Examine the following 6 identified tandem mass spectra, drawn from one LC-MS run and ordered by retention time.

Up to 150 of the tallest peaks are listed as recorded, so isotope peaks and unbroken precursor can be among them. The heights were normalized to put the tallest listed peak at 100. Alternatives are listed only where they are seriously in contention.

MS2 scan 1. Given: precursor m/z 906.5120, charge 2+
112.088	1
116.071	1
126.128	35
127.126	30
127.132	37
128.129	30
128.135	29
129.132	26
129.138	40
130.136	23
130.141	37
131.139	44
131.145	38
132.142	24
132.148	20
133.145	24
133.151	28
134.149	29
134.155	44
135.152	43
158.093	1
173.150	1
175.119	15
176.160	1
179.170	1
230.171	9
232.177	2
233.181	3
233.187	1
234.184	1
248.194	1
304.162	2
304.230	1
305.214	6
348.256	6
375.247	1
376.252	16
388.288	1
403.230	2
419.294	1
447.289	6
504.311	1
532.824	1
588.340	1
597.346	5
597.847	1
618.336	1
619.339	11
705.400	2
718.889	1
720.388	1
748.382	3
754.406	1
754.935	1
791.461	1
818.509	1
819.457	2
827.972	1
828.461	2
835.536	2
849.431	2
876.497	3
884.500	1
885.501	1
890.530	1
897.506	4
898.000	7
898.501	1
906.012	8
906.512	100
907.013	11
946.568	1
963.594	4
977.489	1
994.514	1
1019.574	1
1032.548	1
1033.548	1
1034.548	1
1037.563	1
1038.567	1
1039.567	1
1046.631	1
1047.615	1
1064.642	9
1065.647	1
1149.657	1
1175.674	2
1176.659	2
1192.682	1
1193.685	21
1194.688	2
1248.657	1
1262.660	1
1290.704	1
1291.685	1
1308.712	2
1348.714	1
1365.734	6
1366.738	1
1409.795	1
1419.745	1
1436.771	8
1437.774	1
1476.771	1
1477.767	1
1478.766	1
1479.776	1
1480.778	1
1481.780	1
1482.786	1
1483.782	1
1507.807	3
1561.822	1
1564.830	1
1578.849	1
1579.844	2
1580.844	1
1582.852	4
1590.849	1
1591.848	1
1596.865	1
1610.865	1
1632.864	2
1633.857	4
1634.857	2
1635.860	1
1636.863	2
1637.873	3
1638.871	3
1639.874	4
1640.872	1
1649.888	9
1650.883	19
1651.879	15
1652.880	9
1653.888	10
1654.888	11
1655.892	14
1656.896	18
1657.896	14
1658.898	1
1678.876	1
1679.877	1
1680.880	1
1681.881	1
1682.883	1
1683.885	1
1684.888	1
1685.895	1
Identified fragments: 175.119: y1 | 304.162: y2 | 403.230: y3 | 835.536: y4 | 963.594: y6 | 1064.642: y7 | 532.824: y7++ | 1193.685: y8 | 597.346: y8++ | 1308.712: y9 | 1365.734: y10 | 1436.771: y11 | 718.889: y11++ | 376.252: b1 | 447.289: b2 | 504.311: b3 | 619.339: b4 | 748.382: b5 | 849.431: b6 | 977.489: b8 | 1409.795: b9 | 705.400: b9++ | 754.935: b10++ | 819.457: b11++ | 158.093: y1-NH3 | 818.509: y4-NH3 | 946.568: y6-NH3 | 1046.631: y7-H2O | 1047.615: y7-NH3 | 1175.674: y8-H2O | 1176.659: y8-NH3 | 588.340: y8-H2O++ | 1290.704: y9-H2O | 1291.685: y9-NH3 | 1348.714: y10-NH3 | 1419.745: y11-NH3 | 348.256: a1 | 419.294: a2 | 720.388: a5 | 897.506: precursor-H2O++ | 898.000: precursor-NH3++ | 906.512: precursor++ | 112.088: Imm-R-NH3 | 305.214: tag ion | 126.128: tag reporter | 127.126: tag reporter | 127.132: tag reporter | 128.129: tag reporter | 128.135: tag reporter | 129.132: tag reporter | 129.138: tag reporter | 130.136: tag reporter | 130.141: tag reporter | 131.139: tag reporter | 131.145: tag reporter | 132.142: tag reporter | 132.148: tag reporter | 133.145: tag reporter | 133.151: tag reporter | 134.149: tag reporter | 134.155: tag reporter | 135.152: tag reporter | 597.847: y8++ iso1 | 898.501: precursor-NH3++ iso1 | 907.013: precursor++ iso1 | 1065.647: y7 iso1 | 1194.688: y8 iso1 | 1366.738: y10 iso1 | 1437.774: y11 iso1
ID: (tmtpro)-AAGDETGAK(tmtpro)VER - 99%
Residues whose order the peaks leave open: G7-A8

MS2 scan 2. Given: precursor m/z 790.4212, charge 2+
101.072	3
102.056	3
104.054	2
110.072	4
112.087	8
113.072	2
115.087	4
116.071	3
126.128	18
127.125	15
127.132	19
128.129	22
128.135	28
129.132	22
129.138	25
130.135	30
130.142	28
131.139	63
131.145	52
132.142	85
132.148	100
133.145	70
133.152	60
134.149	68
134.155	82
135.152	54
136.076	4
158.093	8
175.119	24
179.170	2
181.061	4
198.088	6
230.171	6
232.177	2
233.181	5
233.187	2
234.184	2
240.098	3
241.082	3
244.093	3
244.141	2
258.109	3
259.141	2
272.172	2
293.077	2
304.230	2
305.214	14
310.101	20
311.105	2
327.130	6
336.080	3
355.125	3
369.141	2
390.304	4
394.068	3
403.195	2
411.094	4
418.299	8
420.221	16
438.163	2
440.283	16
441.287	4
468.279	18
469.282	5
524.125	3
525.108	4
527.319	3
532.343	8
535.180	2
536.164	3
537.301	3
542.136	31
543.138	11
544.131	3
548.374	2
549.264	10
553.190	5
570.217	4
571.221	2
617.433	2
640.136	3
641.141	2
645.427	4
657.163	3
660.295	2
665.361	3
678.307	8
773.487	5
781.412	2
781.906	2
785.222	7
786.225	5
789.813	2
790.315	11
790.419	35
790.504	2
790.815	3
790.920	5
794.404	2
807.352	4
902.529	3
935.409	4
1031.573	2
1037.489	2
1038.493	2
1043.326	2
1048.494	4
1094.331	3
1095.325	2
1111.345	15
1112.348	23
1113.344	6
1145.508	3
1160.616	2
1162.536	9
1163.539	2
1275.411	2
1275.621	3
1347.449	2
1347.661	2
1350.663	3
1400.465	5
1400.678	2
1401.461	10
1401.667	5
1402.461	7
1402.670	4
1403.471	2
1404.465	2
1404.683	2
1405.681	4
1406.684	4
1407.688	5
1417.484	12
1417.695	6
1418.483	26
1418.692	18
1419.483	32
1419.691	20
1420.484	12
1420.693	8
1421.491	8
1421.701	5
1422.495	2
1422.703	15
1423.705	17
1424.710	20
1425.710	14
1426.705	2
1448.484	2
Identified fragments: 175.119: y1 | 420.221: y4 | 549.264: y5 | 678.307: y6 | 807.352: y7 | 935.409: y8 | 1048.494: y9 | 1162.536: y10 | 418.299: b1 | 532.343: b2 | 645.427: b3 | 773.487: b4 | 902.529: b5 | 1031.573: b6 | 1160.616: b7 | 158.093: y1-NH3 | 259.141: y2-NH3 | 403.195: y4-NH3 | 660.295: y6-H2O | 1145.508: y10-NH3 | 390.304: a1 | 617.433: a3 | 781.412: precursor-H2O++ | 790.419: precursor++ | 101.072: Imm-Q | 102.056: Imm-E | 112.087: Imm-R-NH3 | 305.214: tag ion | 126.128: tag reporter | 127.125: tag reporter | 127.132: tag reporter | 128.129: tag reporter | 128.135: tag reporter | 129.132: tag reporter | 129.138: tag reporter | 130.135: tag reporter | 130.142: tag reporter | 131.139: tag reporter | 131.145: tag reporter | 132.142: tag reporter | 132.148: tag reporter | 133.145: tag reporter | 133.152: tag reporter | 134.149: tag reporter | 134.155: tag reporter | 135.152: tag reporter | 790.920: precursor++ iso1 | 1163.539: y10 iso1
ID: (tmtpro)-LNLQEEEGSTR - 99%
Residues whose order the peaks leave open: G8-T10

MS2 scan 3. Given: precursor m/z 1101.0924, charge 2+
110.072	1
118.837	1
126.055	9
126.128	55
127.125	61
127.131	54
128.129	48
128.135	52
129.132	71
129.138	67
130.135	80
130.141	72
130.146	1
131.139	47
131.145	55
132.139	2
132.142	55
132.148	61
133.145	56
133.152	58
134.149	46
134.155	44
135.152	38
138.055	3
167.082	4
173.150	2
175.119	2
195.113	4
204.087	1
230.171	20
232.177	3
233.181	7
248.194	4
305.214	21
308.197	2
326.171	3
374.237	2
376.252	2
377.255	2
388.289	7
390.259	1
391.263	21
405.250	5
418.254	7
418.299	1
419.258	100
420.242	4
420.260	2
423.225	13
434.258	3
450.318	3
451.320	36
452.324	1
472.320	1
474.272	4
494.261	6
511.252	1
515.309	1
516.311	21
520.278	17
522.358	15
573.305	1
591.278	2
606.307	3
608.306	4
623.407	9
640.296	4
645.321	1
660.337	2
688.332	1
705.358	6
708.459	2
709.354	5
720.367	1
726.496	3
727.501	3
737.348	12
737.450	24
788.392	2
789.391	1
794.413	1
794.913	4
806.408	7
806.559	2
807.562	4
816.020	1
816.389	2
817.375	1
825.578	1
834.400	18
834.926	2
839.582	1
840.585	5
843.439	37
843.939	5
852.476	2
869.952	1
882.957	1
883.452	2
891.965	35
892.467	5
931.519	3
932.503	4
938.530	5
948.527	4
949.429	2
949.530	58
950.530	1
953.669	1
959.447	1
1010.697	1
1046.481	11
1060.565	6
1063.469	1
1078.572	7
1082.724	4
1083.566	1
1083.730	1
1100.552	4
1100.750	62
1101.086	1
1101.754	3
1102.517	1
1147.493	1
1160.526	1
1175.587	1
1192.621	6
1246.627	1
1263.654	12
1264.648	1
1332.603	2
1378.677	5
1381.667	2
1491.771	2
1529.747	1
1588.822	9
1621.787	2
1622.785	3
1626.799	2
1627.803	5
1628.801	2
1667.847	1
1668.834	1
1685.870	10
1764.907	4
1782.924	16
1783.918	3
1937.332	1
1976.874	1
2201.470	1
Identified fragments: 451.320: y1 | 522.358: y2 | 623.407: y3 | 737.450: y4 | 852.476: y5 | 949.530: y6 | 1078.572: y7 | 1192.621: y8 | 1263.654: y9 | 1378.677: y10 | 1491.771: y11 | 1588.822: y12 | 794.913: y12++ | 1685.870: y13 | 843.439: y13++ | 1782.924: y14 | 891.965: y14++ | 419.258: b1 | 516.311: b2 | 938.530: b6 | 931.519: y6-H2O | 932.503: y6-NH3 | 1060.565: y7-H2O | 1175.587: y8-NH3 | 1246.627: y9-NH3 | 1667.847: y13-H2O | 834.926: y13-NH3++ | 1764.907: y14-H2O | 882.957: y14-H2O++ | 883.452: y14-NH3++ | 391.263: a1 | 1101.086: precursor++ | 195.113: internal-PP | 308.197: internal-PPL | 326.171: internal-PLD | 405.250: internal-PPPL | 423.225: internal-PPLD | 494.261: internal-PPLDA | 511.252: internal-PLDAN | 520.278: internal-PPPLD | 608.306: internal-PPLDAN | 640.296: internal-PLDANE | 305.214: tag ion | 126.128: tag reporter | 127.125: tag reporter | 127.131: tag reporter | 128.129: tag reporter | 128.135: tag reporter | 129.132: tag reporter | 129.138: tag reporter | 130.135: tag reporter | 130.141: tag reporter | 130.146: tag reporter | 131.139: tag reporter | 131.145: tag reporter | 132.139: tag reporter | 132.142: tag reporter | 132.148: tag reporter | 133.145: tag reporter | 133.152: tag reporter | 134.149: tag reporter | 134.155: tag reporter | 135.152: tag reporter | 420.260: b1 iso1 | 452.324: y1 iso1 | 843.939: y13++ iso1 | 892.467: y14++ iso1 | 950.530: y6 iso1 | 1264.648: y9 iso1 | 1783.918: y14 iso1
ID: (tmtpro)-NPPPLDANEPDNTAK(tmtpro) - 99%
Residues whose order the peaks leave open: none

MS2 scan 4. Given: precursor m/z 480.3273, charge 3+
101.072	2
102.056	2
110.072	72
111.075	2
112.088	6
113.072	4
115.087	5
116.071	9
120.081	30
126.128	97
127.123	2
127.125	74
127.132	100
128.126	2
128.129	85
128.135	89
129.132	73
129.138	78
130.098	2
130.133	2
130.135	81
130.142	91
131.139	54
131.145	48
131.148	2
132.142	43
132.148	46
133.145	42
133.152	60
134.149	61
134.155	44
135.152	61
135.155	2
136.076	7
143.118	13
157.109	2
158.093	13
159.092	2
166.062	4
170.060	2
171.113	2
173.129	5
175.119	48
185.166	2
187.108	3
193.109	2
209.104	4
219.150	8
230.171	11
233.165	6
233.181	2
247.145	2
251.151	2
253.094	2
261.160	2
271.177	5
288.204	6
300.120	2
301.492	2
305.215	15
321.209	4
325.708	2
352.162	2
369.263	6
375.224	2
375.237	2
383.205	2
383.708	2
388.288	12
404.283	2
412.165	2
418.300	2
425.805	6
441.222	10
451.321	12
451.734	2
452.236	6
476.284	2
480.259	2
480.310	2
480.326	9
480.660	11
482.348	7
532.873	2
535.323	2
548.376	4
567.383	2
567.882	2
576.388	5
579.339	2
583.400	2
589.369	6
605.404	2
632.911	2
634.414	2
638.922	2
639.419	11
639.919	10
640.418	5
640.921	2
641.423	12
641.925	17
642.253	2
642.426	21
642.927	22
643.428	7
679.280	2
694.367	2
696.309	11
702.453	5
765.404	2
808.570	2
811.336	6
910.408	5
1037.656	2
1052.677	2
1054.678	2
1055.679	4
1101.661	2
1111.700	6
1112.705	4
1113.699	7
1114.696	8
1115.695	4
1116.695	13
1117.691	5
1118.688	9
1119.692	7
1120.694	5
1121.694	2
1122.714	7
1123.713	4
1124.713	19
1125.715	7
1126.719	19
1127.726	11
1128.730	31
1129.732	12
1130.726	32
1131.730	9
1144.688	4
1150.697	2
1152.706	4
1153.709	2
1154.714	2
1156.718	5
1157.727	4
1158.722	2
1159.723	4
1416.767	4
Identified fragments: 175.119: y1 | 375.237: y3 | 476.284: y4 | 589.369: y5 | 702.453: y6 | 369.263: b1++ | 425.805: b2++ | 482.348: b3++ | 532.873: b4++ | 583.400: b5++ | 157.109: y1-H2O | 158.093: y1-NH3 | 480.326: precursor+++ | 112.088: Imm-R-NH3 | 305.215: tag ion | 126.128: tag reporter | 127.123: tag reporter | 127.125: tag reporter | 127.132: tag reporter | 128.126: tag reporter | 128.129: tag reporter | 128.135: tag reporter | 129.132: tag reporter | 129.138: tag reporter | 130.133: tag reporter | 130.135: tag reporter | 130.142: tag reporter | 131.139: tag reporter | 131.145: tag reporter | 131.148: tag reporter | 132.142: tag reporter | 132.148: tag reporter | 133.145: tag reporter | 133.152: tag reporter | 134.149: tag reporter | 134.155: tag reporter | 135.152: tag reporter | 135.155: tag reporter | 480.660: precursor+++ iso1
ID: (tmtpro)-K(tmtpro)LITTVR - 90%
Residues whose order the peaks leave open: none

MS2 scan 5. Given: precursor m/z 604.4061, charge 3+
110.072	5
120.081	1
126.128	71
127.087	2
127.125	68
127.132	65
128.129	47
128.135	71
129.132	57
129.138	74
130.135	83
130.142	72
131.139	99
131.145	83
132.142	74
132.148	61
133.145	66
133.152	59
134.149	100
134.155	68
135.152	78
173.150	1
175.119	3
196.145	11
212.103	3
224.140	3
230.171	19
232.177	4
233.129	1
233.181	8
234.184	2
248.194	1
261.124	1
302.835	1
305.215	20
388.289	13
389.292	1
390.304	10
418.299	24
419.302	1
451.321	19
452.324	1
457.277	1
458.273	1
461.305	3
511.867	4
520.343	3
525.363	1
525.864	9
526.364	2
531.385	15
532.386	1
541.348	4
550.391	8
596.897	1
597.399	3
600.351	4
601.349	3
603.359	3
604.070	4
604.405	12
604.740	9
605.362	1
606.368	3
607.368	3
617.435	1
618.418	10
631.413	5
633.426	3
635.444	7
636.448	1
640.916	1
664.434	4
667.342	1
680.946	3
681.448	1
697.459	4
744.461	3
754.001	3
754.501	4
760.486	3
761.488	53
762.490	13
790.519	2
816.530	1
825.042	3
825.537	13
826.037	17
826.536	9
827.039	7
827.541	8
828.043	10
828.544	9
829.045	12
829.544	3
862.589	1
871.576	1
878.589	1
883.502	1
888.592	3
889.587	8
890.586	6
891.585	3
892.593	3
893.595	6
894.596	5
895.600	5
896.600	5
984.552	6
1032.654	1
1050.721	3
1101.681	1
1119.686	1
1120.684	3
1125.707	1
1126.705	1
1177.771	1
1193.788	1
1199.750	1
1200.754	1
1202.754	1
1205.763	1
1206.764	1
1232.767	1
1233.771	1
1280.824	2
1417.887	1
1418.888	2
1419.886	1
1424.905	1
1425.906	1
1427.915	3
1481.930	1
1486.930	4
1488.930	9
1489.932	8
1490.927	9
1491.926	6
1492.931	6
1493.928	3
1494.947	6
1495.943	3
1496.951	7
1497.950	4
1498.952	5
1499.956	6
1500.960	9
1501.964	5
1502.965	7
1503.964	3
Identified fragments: 451.321: y1 | 550.391: y2 | 664.434: y3 | 761.488: y4 | 1193.788: y5 | 597.399: y5++ | 1280.824: y6 | 640.916: y6++ | 697.459: y7++ | 418.299: b1 | 531.385: b2 | 618.418: b3 | 1050.721: b4 | 525.864: b4++ | 631.413: b6++ | 680.946: b7++ | 744.461: y4-NH3 | 390.304: a1 | 604.405: precursor+++ | 633.426: internal-LSK(tmtpro) | 305.215: tag ion | 126.128: tag reporter | 127.125: tag reporter | 127.132: tag reporter | 128.129: tag reporter | 128.135: tag reporter | 129.132: tag reporter | 129.138: tag reporter | 130.135: tag reporter | 130.142: tag reporter | 131.139: tag reporter | 131.145: tag reporter | 132.142: tag reporter | 132.148: tag reporter | 133.145: tag reporter | 133.152: tag reporter | 134.149: tag reporter | 134.155: tag reporter | 135.152: tag reporter | 419.302: b1 iso1 | 452.324: y1 iso1 | 526.364: b4++ iso1 | 532.386: b2 iso1 | 604.740: precursor+++ iso1 | 681.448: b7++ iso1 | 762.490: y4 iso1
ID: (tmtpro)-LLSK(tmtpro)PNVK(tmtpro) - 99%
Residues whose order the peaks leave open: none

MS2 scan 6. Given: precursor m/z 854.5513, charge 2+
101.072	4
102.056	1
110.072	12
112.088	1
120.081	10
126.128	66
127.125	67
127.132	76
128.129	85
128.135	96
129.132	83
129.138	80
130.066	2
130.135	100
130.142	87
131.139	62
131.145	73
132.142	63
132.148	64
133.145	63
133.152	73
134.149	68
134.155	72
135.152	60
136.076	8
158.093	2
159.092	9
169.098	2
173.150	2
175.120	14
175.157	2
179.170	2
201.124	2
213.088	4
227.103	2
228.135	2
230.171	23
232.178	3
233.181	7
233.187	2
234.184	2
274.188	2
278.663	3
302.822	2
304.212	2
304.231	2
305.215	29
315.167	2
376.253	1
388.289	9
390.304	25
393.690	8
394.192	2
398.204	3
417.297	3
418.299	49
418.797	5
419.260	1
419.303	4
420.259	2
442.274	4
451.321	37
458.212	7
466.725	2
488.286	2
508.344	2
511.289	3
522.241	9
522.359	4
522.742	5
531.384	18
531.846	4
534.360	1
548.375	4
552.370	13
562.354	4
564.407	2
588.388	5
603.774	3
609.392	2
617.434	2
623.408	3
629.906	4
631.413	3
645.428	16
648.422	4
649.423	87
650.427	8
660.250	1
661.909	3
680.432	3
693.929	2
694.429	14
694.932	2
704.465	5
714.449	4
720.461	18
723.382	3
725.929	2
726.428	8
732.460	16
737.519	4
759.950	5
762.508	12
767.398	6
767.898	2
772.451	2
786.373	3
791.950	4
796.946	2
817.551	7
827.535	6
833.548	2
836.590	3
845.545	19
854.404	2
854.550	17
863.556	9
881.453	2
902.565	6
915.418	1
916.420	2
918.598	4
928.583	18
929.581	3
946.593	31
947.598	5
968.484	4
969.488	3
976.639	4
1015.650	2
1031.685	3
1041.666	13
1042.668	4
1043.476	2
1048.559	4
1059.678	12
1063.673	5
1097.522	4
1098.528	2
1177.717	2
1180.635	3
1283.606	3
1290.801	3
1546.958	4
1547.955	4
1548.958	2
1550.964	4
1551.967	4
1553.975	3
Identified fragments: 451.321: y1 | 552.370: y2 | 649.423: y3 | 762.508: y4 | 863.556: y5 | 976.639: y6 | 1063.673: y7 | 1177.717: y8 | 1290.801: y9 | 418.299: b1 | 531.384: b2 | 645.428: b3 | 732.460: b4 | 845.545: b5 | 946.593: b6 | 1059.678: b7 | 534.360: y2-H2O | 631.413: y3-H2O | 714.449: b4-H2O | 827.535: b5-H2O | 928.583: b6-H2O | 1041.666: b7-H2O | 390.304: a1 | 617.434: a3 | 704.465: a4 | 817.551: a5 | 918.598: a6 | 1031.685: a7 | 854.550: precursor++ | 201.124: internal-SL | 228.135: internal-LN | 315.167: internal-LNS | 305.215: tag ion | 126.128: tag reporter | 127.125: tag reporter | 127.132: tag reporter | 128.129: tag reporter | 128.135: tag reporter | 129.132: tag reporter | 129.138: tag reporter | 130.135: tag reporter | 130.142: tag reporter | 131.139: tag reporter | 131.145: tag reporter | 132.142: tag reporter | 132.148: tag reporter | 133.145: tag reporter | 133.152: tag reporter | 134.149: tag reporter | 134.155: tag reporter | 135.152: tag reporter | 419.303: b1 iso1 | 650.427: y3 iso1 | 929.581: b6-H2O iso1 | 947.598: b6 iso1 | 1042.668: b7-H2O iso1
ID: (tmtpro)-ILNSLTLPTK(tmtpro) - 99%
Residues whose order the peaks leave open: none

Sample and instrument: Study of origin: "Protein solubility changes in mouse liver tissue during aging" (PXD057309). Species sampled: Mus musculus. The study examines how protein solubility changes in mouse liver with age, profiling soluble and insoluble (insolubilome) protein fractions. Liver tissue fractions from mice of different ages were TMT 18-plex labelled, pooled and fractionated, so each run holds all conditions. Experimental condition: run type: fraction series; material: liver; fraction: 22. The protein sample was treated with trypsin for digestion. Fragmentation by HCD; spectra measured on Orbitrap Exploris 480.